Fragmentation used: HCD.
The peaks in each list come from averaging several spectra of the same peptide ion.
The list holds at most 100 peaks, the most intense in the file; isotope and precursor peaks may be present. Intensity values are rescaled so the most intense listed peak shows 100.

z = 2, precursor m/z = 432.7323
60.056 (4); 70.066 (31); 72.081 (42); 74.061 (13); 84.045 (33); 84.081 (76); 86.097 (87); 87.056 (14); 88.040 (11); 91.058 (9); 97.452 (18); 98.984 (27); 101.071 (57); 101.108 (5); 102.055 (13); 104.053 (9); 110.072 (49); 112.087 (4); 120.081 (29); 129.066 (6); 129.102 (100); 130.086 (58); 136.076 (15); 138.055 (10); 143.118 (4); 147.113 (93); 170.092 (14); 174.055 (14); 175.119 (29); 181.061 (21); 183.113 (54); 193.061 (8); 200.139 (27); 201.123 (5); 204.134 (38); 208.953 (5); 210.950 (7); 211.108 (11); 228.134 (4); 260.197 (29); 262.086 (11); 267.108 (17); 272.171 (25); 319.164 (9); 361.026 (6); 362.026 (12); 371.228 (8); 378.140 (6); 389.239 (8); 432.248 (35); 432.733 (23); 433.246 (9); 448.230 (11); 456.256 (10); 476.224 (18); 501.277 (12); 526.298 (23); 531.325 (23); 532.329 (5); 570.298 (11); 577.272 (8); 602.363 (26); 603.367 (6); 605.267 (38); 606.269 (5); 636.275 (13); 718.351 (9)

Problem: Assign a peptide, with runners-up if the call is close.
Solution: Q(-17.03)VQHELK
Estimated confidence: very high, 99%

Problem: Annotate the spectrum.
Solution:
147.113  y1
260.197  y2
389.239  y3
526.298  y4
211.108  b2
476.224  b4
605.267  b5
718.351  b6
129.102  y1-H2O
130.086  y1-NH3
371.228  y3-H2O
84.045  a1
183.113  a2
448.230  a4
577.272  a5
432.733  precursor++
200.139  internal VQ-CO
228.134  internal VQ
267.108  internal HE
72.081  imm. V
84.081  imm. K-NH3
86.097  imm. L/I
101.071  imm. Q
101.108  imm. K
102.055  imm. E
110.072  imm. H
606.269  b5 M+1

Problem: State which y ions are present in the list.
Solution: y1, y2, y3 and y4.

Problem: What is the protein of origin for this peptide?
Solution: Ribosomal RNA small subunit methyltransferase G (rsmG, P0A6U5), residues 107 to 113.

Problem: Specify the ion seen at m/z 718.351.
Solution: You are looking at b6 at m/z 718.351, which corresponds to the first 6 residues (QVQHEL), charge 1+.

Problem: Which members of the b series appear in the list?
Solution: b2, b4, b5 and b6.